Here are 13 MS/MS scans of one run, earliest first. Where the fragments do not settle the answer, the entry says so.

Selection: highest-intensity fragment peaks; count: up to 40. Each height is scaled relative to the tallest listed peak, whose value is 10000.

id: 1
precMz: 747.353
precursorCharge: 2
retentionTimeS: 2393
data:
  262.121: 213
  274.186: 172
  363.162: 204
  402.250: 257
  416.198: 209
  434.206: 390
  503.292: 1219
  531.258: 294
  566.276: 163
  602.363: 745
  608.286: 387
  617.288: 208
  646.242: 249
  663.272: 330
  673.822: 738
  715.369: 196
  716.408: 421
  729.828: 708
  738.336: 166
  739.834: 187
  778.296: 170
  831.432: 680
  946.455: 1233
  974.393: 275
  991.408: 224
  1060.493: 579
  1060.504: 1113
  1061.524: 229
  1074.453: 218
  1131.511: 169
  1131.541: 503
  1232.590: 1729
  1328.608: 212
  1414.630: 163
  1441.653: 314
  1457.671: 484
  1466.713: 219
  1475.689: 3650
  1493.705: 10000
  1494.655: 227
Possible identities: not identified

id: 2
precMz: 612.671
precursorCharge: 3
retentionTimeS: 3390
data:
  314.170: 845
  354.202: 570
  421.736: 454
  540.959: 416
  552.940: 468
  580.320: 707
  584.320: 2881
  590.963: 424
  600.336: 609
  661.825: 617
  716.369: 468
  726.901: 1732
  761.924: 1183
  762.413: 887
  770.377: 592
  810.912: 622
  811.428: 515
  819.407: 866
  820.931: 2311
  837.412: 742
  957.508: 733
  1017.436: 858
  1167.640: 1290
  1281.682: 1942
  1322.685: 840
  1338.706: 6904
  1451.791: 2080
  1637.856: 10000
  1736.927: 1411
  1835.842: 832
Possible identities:
1. VVDALGNPIDGK(+57.02)GPIDAK (confidence 0.60)
Marked peaks: 314.17 -> b3 | 421.74 -> y8++ | 584.32 -> y11++ | 600.34 -> y6 | 761.92 -> y15++ | 810.91 -> y16-NH3++ | 957.51 -> y9 | 1167.64 -> y11 | 1281.68 -> y12 | 1338.71 -> y13 | 1451.79 -> y14 | 1637.86 -> y16 | 1736.93 -> y17

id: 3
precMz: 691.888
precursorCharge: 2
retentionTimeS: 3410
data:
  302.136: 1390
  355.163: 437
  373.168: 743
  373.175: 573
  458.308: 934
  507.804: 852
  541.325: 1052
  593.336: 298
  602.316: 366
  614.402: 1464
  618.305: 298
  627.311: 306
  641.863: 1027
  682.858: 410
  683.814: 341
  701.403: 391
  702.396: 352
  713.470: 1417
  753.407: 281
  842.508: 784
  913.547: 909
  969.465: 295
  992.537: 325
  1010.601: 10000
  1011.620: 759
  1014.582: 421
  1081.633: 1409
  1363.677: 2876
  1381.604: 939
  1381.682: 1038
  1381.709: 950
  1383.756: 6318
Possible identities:
1. TAEAPAEVGVIVAR (confidence 0.99)
Mods: none; Chemical formula: C60H103N17O20; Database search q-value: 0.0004; Stretches of unproven order: T1-E3, G9-V10, I11-R14
Marked peaks: 302.14 -> b3 | 355.16 -> b4-H2O | 373.18 -> b4 | 458.31 -> y4 | 541.33 -> y11++ | 614.40 -> y6 | 713.47 -> y7 | 842.51 -> y8 | 913.55 -> y9 | 1010.60 -> y10 | 1081.63 -> y11

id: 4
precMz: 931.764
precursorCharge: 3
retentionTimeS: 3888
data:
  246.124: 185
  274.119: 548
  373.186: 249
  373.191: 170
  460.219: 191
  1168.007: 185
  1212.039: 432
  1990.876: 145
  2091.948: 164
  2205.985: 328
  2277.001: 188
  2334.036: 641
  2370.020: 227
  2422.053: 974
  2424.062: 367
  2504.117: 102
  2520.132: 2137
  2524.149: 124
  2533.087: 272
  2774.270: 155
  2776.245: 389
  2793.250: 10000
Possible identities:
1. NMITGAAQ(+0.98)MDGAILVC(+57.02)SAADGPM(+15.99)PQTR (confidence 0.30)
2. NMITGAAQMDGAILVC(+57.02)SAADGPM(+15.99)PQTR as its M+1 isotope (confidence 0.05)
3. NMITGAAQMDGAILVC(+57.02)SAADGPM(+15.99)PQ(+0.98)TR (confidence 0.05)
Marked peaks under the best match: 373.19 -> y6++ | 460.22 -> b4 | 2205.99 -> y21 | 2277.00 -> y22 | 2334.04 -> y23 | 2793.25 -> precursor

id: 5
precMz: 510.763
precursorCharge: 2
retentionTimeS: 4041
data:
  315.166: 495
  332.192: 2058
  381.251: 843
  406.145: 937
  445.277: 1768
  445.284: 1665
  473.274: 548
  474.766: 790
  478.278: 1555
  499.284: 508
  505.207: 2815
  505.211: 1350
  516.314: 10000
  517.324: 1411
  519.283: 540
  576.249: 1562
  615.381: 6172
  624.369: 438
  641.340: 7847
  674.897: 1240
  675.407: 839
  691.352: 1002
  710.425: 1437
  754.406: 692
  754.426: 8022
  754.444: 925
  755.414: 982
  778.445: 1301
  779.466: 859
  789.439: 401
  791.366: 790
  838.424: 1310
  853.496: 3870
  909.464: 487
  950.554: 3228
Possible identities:
1. C(+39.99)VYVAIGQK (confidence 0.75)
Marked peaks: 315.17 -> y3-NH3 | 332.19 -> y3 | 406.15 -> b3 | 445.28 -> y4 | 499.28 -> y5-NH3 | 505.21 -> b4 | 516.31 -> y5 | 576.25 -> b5 | 615.38 -> y6 | 778.45 -> y7

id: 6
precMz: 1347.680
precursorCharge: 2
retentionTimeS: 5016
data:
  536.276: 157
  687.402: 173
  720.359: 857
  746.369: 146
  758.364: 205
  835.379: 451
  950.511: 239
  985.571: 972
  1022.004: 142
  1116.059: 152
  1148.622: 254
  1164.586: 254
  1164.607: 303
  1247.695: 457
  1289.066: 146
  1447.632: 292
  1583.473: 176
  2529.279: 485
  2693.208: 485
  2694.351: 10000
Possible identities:
1. KGSITSIQAVYVPADDLTDPSPATTF (confidence 0.90)
Mods: none; Chemical formula: C120H188N28O42; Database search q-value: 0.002; Stretches of unproven order: K1-I7, Q8-V10, P13-T18, P20-S21, P22-T25
Marked peaks: 536.28 -> y5 | 687.40 -> b7 | 720.36 -> y7 | 835.38 -> y8 | 985.57 -> b10 | 1148.62 -> b11 | 1247.70 -> b12 | 1447.63 -> y14 | 2529.28 -> b25 | 2694.35 -> precursor

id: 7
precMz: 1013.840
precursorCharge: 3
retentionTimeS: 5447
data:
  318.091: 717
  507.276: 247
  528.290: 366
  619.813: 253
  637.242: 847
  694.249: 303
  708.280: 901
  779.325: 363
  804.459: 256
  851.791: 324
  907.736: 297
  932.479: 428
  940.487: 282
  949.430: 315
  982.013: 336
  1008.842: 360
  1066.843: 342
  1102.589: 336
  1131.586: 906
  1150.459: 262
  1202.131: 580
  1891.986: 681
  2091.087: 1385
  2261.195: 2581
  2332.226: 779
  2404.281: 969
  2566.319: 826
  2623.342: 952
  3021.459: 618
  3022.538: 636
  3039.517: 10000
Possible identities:
1. DSDVGYAAGLQAGILQELSK(+57.02)NASIEGGYR (confidence 0.30)
Marked peaks: 318.09 -> b3 | 619.81 -> y11++ | 637.24 -> b6 | 708.28 -> b7 | 779.33 -> b8 | 949.43 -> b10 | 982.01 -> y18++ | 1102.59 -> y20++ | 1202.13 -> y23++ | 1891.99 -> y17 | 2091.09 -> y19 | 2261.20 -> y21 | 2332.23 -> y22 | 2566.32 -> y24 | 2623.34 -> y25 | 3039.52 -> precursor

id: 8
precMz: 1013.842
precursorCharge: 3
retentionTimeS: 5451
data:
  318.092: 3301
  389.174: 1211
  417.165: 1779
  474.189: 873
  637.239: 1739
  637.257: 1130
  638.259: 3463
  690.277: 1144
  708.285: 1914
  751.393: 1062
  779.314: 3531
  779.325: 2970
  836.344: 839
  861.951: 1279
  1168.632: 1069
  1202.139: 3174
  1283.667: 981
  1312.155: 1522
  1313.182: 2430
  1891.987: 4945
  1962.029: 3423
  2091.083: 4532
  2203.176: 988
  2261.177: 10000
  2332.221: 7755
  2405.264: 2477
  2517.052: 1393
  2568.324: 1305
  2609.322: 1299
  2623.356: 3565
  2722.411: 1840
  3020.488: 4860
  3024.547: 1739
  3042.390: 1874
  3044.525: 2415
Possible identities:
1. DSDVGYAAGLQAGILQELSK(+57.02)NASIEGGYR (confidence 0.35)
Marked peaks: 318.09 -> b3 | 417.17 -> b4 | 474.19 -> b5 | 637.24 -> b6 | 690.28 -> b7-H2O | 708.29 -> b7 | 779.33 -> b8 | 836.34 -> b9 | 1202.14 -> y23++ | 1283.67 -> y24++ | 1312.16 -> y25++ | 1891.99 -> y17 | 2091.08 -> y19 | 2261.18 -> y21 | 2332.22 -> y22 | 2623.36 -> y25 | 2722.41 -> y26

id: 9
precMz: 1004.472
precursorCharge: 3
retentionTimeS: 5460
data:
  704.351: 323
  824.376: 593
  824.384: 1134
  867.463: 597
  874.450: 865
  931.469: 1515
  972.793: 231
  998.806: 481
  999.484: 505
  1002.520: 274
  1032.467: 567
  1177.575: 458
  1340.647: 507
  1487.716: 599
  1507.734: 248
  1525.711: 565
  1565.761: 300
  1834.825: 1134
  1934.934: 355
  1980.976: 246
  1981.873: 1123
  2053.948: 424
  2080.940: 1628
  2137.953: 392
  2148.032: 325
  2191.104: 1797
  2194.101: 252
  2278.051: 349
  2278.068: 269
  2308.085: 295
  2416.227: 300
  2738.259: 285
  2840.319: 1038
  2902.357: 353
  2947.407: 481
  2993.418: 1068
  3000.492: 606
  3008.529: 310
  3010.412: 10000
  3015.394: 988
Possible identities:
1. GILN(+0.98)GDYDHLPEQAFYM(+15.99)VGGIEEAVEK (confidence 0.75)
Marked peaks: 704.35 -> y6 | 874.45 -> y8 | 931.47 -> y9 | 998.81 -> precursor-NH3+++ | 1032.47 -> b18-NH3++ | 1177.58 -> y11 | 1340.65 -> y12 | 1487.72 -> y13 | 1834.83 -> b16 | 1981.87 -> b17 | 2080.94 -> b18 | 2137.95 -> b19 | 2278.07 -> y20 | 2308.09 -> b21

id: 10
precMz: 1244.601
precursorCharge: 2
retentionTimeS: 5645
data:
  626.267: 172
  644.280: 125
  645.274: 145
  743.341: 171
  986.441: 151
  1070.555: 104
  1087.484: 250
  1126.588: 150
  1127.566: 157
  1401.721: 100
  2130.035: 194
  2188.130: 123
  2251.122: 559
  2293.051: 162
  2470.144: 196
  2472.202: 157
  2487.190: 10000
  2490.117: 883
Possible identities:
1. WN(+0.98)GDVAVGWTPDEDTLIELTAGK (confidence 0.55)
Marked peaks: 626.27 -> b6-H2O | 644.28 -> b6 | 743.34 -> b7 | 986.44 -> b9 | 1087.48 -> b10 | 1401.72 -> y13 | 2130.04 -> y20

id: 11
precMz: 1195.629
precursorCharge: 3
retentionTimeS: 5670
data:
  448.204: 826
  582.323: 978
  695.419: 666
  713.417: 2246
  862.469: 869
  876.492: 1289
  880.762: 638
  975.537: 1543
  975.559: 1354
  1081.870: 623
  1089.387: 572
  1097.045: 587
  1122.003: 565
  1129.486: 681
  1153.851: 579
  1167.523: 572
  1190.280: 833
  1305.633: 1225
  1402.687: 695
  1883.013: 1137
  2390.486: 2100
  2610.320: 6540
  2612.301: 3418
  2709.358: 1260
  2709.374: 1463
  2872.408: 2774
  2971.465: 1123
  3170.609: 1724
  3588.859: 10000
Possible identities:
1. ITSIQAVYVPADDLTDPSPATTFAHLDATVVLSR (confidence 0.60)
Marked peaks: 582.32 -> y11-H2O++ | 695.42 -> b7-H2O | 713.42 -> b7 | 876.49 -> b8 | 975.56 -> b9 | 1305.63 -> y25++ | 1883.01 -> y18 | 2610.32 -> y25 | 2612.30 -> b25 | 2709.37 -> y26 | 2872.41 -> y27 | 2971.47 -> y28 | 3170.61 -> y30

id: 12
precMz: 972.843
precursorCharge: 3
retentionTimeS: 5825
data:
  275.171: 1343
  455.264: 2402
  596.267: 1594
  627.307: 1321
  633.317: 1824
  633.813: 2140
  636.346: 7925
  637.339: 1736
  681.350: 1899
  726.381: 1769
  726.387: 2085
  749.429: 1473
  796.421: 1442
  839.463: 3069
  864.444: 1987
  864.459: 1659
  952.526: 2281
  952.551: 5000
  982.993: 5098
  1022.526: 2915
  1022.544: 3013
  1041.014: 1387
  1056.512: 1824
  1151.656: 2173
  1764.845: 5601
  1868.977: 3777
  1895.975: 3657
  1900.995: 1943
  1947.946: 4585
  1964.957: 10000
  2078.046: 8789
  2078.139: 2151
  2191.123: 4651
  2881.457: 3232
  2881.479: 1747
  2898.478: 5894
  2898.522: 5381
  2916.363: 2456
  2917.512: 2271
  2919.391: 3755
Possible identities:
1. GGLQVGDVILSLNGQSINESADLPHLVGN (confidence 0.90)
Mods: none; Chemical formula: C125H206N36O44; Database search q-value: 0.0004; Stretches of unproven order: G1-V5, G6-D7, S11-L12, N13-I17, N18-E19, S20-A21, P24-N29
Marked peaks: 455.26 -> b5 | 627.31 -> b7 | 633.32 -> y12++ | 633.81 -> y12++ iso1 | 636.35 -> y6 | 681.35 -> y13-NH3++ | 726.38 -> b8 | 749.43 -> y7 | 839.46 -> b9 | 864.46 -> y8 | 952.55 -> b10 | 982.99 -> y19++ | 1022.53 -> y10 | 1022.54 -> b11-NH3 | 1764.85 -> y17 | 1947.95 -> y19-NH3 | 1964.96 -> y19 | 2078.05 -> y20 | 2191.12 -> y21

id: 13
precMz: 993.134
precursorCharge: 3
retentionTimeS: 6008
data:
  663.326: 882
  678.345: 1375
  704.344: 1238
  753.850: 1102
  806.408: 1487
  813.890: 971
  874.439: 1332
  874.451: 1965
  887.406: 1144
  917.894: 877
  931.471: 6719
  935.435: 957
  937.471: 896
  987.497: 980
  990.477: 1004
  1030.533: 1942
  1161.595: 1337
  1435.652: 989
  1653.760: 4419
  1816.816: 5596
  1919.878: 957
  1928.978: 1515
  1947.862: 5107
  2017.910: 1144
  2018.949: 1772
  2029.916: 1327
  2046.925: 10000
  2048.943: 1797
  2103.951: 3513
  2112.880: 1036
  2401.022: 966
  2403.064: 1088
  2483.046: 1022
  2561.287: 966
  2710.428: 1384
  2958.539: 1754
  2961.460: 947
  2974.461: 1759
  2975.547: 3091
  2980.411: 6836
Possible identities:
1. GILN(-17.03)GDYDHLPEQAFYMVGGIEEAVEK (confidence 0.35)
Marked peaks: 704.34 -> y6 | 753.85 -> b14++ | 874.45 -> y8 | 931.47 -> y9 | 1030.53 -> y10 | 1161.60 -> y11 | 1435.65 -> b13 | 1653.76 -> b15 | 1816.82 -> b16 | 1947.86 -> b17 | 2029.92 -> b18-NH3 | 2046.93 -> b18 | 2103.95 -> b19 | 2403.06 -> b22

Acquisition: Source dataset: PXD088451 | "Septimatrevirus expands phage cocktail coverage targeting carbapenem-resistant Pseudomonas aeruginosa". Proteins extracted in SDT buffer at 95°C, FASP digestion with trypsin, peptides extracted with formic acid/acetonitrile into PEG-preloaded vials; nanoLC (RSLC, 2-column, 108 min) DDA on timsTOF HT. The enzyme used for digestion was trypsin. For these measurements the instrument was timsTOF HT.